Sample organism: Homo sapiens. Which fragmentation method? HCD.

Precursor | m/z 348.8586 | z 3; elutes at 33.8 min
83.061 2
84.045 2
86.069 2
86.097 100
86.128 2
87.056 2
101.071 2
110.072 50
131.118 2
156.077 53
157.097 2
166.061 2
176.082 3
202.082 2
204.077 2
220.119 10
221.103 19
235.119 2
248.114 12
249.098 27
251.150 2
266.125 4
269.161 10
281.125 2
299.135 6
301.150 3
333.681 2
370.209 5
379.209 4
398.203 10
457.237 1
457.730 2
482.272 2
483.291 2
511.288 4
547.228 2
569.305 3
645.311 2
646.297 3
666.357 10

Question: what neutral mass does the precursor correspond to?
Applying (m/z − 1.00728) × 3 yields 1043.554 Da.

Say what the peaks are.
y1 +H at 156.08; y2 +L at 269.16; y4 +NV at 482.27; y5 +S at 569.31; y6 +P at 666.36; y6++ at 333.68; b3 +IQH at 379.21; y2-H2O at 251.15; y8-H2O++ at 457.24; y8-NH3++ at 457.73; internal SN at 202.08; internal HP at 235.12; internal QH at 266.13; internal PSN-H2O at 281.13; internal PSN at 299.14; internal SNV at 301.15; internal PSNV at 398.20; internal PSNVL at 511.29; Q-NH3 immonium at 84.05; L/I immonium at 86.10; N immonium at 87.06; Q immonium at 101.07; H immonium at 110.07

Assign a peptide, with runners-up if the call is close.
IQHPSNVLH [firm]

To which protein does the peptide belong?
Heterogeneous nuclear ribonucleoprotein L (HNRNPL, P14866), residues 496 to 504.

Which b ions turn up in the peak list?
b3.

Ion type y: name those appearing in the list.
y1, y2, y4, y5 and y6.